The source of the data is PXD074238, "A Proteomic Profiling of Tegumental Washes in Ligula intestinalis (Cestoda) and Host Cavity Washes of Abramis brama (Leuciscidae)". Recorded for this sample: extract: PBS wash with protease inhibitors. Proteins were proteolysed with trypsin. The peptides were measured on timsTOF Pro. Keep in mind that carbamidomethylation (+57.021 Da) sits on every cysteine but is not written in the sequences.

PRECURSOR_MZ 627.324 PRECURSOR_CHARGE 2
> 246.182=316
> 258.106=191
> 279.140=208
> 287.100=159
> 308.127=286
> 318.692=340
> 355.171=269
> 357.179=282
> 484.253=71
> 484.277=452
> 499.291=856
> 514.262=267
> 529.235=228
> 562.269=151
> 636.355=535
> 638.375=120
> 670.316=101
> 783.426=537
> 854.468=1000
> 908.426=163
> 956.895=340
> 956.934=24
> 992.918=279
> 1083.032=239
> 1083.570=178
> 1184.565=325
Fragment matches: 499.291 is y4 | 636.355 is y5 | 783.426 is y6 | 854.468 is y7 | 484.277 is y8^2 | 287.100 is b3
Interpretation: GNDIAFHINPR (low, 50%); alternatively GNDIAFHLNPR (low, 50%)